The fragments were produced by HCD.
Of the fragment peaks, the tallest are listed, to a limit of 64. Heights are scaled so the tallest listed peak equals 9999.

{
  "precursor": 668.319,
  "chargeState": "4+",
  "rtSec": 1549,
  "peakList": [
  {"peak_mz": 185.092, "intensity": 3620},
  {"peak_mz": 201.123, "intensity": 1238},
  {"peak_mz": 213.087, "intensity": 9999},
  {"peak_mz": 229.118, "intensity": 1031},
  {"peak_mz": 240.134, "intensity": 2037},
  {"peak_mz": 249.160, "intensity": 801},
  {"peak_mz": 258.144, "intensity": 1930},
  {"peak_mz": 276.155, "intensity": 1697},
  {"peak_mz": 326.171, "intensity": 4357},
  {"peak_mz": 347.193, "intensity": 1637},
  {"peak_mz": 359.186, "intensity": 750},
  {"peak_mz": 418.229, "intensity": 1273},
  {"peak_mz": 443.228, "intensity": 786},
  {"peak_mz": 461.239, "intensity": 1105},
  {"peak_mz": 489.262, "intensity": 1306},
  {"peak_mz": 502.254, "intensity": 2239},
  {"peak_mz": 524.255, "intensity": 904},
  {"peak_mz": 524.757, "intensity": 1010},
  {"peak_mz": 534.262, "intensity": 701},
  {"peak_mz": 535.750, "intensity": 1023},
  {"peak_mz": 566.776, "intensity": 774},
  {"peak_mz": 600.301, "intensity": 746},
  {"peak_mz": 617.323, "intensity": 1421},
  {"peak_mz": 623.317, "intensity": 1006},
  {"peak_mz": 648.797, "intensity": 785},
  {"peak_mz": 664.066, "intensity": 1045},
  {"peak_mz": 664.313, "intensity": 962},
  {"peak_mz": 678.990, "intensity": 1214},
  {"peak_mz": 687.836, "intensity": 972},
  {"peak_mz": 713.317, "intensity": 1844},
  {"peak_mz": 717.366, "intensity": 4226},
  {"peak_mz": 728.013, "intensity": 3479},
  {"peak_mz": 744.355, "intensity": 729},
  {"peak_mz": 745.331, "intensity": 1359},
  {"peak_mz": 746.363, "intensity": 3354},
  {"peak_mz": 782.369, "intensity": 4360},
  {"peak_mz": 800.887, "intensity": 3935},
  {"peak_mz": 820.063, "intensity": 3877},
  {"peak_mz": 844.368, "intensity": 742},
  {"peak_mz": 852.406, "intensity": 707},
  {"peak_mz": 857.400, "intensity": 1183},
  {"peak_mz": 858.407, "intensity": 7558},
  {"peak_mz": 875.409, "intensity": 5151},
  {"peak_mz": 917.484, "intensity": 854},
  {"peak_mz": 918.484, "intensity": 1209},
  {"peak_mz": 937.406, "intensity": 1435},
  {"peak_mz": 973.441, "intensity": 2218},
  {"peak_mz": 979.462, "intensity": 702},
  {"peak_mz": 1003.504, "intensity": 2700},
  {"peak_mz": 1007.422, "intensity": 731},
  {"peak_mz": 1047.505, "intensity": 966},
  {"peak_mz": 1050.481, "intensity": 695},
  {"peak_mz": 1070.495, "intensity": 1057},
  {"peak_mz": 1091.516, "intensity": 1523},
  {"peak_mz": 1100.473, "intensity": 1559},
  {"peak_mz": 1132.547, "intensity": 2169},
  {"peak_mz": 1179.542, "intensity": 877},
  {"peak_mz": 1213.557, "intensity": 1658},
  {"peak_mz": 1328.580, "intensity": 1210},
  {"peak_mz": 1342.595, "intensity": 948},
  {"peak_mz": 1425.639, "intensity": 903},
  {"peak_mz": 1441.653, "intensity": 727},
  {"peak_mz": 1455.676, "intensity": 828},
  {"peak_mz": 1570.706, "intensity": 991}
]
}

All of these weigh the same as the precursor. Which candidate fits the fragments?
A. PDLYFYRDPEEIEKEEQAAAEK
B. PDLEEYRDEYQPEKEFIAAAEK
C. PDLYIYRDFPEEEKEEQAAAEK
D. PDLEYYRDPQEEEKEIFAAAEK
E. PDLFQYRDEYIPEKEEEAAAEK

The peptide is PDLYFYRDPEEIEKEEQAAAEK (A). Count of matched b and y ions: 26 for A, 11 for B, 20 for C, 12 for D and 12 for E.

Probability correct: 99%
Ion assignments: b2 213.087 | y15²⁺ 858.407 | y8 875.409 | y19³⁺ 782.369 | b3 326.171 | y14²⁺ 800.887 | y20³⁺ 820.063 | a2 185.092 | y7 746.363 | y9 1003.504 | y9²⁺ 502.254 | y10 1132.547 | y2-H2O 258.144 | b11²⁺ 713.317 | y2 276.155 | y3 347.193 | y6 617.323 | y5 489.262 | y4 418.229 | internal DL-CO 201.123 | y17³⁺ 678.990 | y8-H2O 857.400 | b8 1070.495 | precursor-NH3⁴⁺ 664.066 | internal DL 229.118 | b8²⁺ 535.750 | y11²⁺ 623.317 | y12²⁺ 687.836 | precursor-NH3⁴⁺ isotope 664.313 | b11 1425.639 | b10²⁺ 648.797 | y10²⁺ 566.776 | y6-NH3 600.301 | y14³⁺ 534.262